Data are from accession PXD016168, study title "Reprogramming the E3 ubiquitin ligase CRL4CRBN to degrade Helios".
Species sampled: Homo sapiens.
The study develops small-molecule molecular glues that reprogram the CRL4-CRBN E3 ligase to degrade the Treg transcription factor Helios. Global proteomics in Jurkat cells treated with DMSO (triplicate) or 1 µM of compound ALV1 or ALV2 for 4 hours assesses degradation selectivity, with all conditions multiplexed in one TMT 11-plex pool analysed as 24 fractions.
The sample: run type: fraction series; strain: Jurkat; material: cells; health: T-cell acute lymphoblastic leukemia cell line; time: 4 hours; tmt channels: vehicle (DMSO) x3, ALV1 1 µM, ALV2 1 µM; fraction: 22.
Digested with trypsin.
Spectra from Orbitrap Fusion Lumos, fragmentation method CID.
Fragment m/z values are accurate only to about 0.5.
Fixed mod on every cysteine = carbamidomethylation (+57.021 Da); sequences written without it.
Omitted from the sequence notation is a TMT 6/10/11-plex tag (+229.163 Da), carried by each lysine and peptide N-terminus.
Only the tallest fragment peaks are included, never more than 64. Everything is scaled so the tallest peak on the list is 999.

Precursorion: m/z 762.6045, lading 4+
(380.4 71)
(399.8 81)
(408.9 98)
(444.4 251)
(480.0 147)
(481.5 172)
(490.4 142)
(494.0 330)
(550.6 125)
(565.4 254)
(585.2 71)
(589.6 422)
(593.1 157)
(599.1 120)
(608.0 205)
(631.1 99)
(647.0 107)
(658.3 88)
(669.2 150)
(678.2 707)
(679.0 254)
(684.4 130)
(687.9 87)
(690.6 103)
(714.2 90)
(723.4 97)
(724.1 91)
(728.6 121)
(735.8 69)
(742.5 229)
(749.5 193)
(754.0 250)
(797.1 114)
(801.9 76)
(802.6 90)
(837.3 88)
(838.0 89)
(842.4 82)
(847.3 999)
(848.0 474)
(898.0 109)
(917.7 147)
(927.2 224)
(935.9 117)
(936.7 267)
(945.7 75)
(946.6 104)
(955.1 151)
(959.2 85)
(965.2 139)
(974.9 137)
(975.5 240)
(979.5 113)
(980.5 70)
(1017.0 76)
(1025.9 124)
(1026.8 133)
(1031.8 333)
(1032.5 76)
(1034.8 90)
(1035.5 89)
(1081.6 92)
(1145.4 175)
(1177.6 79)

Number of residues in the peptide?
Peptide length = 25 residues.

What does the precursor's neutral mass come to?
In daltons, 3046.389, from (m/z − 1.00728) × 4.

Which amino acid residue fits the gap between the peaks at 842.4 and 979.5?
The gap equals 137.1 and corresponds to histidine (H), which has a residue mass of 137.1.

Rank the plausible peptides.
YQHTGAVLDCAFYDPTHAWSGGLDH
Match confidence: 99%
Alternatives: none

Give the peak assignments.
m/z 585.2: y6
m/z 842.4: y8
m/z 979.5: y9
m/z 490.4: y9^2
m/z 1177.6: y11
m/z 589.6: y11^2
m/z 647.0: y12^2
m/z 728.6: y13^2
m/z 801.9: y14^2
m/z 917.7: y16^2
m/z 974.9: y17^2
m/z 1031.8: y18^2
m/z 1145.4: y21^2
m/z 658.3: b3
m/z 380.4: b4^2
m/z 408.9: b5^2
m/z 444.4: b6^2
m/z 494.0: b7^2
m/z 550.6: b8^2
m/z 608.0: b9^2
m/z 723.4: b11^2
m/z 797.1: b12^2
m/z 935.9: b14^2
m/z 687.9: b10^2 or y18^3
m/z 837.3: y15^2 or y23-H2O^3
m/z 980.5: y9 isotope

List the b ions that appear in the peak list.
b3, b4, b5, b6, b7, b8, b9, b11, b12 and b14.

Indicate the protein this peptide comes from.
Mitotic checkpoint protein BUB3 (BUB3, O43684), residues 53 to 77.

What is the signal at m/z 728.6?
That's y13^2 at m/z 728.6, in other words the last 13 residues (YDPTHAWSGGLDH), charge 2+.